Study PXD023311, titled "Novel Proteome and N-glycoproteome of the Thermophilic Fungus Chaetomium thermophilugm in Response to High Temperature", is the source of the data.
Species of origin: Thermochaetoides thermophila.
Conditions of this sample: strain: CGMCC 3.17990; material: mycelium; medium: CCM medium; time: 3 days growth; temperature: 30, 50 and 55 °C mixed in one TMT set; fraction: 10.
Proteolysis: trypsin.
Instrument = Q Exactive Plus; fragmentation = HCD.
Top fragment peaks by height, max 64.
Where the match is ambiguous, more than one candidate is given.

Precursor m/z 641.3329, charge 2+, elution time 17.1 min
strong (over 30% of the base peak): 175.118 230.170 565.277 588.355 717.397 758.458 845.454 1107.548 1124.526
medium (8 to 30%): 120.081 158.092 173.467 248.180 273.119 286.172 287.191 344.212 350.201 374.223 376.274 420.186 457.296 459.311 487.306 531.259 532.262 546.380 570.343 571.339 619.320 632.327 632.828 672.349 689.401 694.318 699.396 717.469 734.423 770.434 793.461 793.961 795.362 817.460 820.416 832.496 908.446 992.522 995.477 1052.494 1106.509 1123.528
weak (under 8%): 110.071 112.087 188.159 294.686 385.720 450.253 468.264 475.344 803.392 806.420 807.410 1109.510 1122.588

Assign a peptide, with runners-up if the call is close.
  [+229.1629]-GSLTEQFDR (99%)

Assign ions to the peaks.
y1+ 175.118
y4+ 565.277
y5+ 694.318
y6+ 795.362
y7+ 908.446
y8+ 995.477
b1+ 287.191
b2+ 374.223
b3+ 487.306
b4+ 588.355
b5+ 717.397
b6+ 845.454
b7+ 992.522
b8+ 1107.548
y1-NH3+ 158.092
y2-NH3+ 273.119
y3-NH3+ 420.186
b4-H2O+ 570.343
a3+ 459.311
a5+ 689.401
a6+ 817.460
precursor-H2O++ 632.327
immonium R-NH3 112.087
immonium F 120.081
tag ion 230.170
precursor-H2O++ isotope 632.828